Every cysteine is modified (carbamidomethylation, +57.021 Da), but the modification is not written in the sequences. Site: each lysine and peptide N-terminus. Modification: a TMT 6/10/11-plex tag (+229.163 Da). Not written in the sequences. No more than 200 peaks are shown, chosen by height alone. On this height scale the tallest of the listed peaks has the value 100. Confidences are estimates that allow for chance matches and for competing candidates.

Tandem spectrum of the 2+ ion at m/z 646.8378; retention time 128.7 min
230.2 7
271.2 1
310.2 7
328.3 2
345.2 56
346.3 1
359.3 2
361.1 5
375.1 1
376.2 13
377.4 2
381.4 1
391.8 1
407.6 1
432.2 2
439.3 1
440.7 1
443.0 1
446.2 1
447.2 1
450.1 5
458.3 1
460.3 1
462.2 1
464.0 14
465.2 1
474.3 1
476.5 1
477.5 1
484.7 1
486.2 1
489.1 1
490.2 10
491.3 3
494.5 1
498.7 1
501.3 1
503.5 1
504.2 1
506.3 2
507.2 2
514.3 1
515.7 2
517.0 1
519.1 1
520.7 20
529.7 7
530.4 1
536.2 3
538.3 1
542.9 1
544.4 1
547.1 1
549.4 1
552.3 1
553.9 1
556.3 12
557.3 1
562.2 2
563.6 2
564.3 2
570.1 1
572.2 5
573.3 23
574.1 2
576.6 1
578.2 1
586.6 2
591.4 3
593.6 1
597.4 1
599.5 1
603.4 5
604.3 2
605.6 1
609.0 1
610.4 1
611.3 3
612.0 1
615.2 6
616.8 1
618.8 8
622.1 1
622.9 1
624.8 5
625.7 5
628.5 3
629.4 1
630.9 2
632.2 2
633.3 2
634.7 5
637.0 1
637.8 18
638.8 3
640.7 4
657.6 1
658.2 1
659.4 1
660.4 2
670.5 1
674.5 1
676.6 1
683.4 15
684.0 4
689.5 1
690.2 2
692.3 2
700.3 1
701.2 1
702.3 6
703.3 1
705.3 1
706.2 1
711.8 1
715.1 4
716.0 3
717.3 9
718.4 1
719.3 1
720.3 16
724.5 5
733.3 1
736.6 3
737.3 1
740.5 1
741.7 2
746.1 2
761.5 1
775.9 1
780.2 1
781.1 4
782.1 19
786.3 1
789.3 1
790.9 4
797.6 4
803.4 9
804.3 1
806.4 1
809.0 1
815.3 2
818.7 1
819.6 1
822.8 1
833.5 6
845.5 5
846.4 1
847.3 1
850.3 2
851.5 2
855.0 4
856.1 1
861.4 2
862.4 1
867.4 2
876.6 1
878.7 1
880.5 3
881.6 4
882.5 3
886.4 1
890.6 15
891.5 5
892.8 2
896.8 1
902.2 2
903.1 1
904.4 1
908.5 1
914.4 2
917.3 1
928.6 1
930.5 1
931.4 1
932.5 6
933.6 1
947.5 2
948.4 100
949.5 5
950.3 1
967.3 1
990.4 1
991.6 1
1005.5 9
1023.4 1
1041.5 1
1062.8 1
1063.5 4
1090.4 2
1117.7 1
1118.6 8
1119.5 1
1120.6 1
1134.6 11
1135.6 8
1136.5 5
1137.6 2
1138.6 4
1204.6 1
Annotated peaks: 345.2 y3 +GLR; 803.4 y7; 932.5 y8 +E; 361.1 b1 +M; 490.2 b2 +E; 591.4 b3 +T; 720.3 b4 +E; 833.5 b5 +L; 948.4 b6 +D; 1005.5 b7 +G; 1118.6 b8 +L; 556.3 y5-NH3; 573.3 y5 or b3-H2O; 637.8 parent-H2O 2+; 491.3 b2 iso1; 557.3 y5-NH3 iso1; 804.3 y7 iso1; 933.6 y8 iso1; 949.5 b6 iso1; 1119.5 b8 iso1
Match: METELDGLR
Assignment confidence: firm
Alternative assignments: none found
Chemical formula: C51[13C]4H94N13[15N]O19S
Error: -2.7 ppm
Backbone bonds with an ion: 8 of 8
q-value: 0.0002
Protein's organism: Rattus norvegicus
Neutral mass: 1291.661 Da

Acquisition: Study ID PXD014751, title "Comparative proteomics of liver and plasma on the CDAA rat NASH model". The sample material stems from Rattus norvegicus. Sample conditions: strain: Han Wistar (RjHan:WI); time: 12 weeks on diet; diet: CDAA and CSAA animals mixed in one TMT plex. Proteins were cut into peptides with trypsin. Note that the data were acquired on Orbitrap Fusion Lumos with CID fragmentation. The fragment scans are low resolution (about ±0.5 m/z).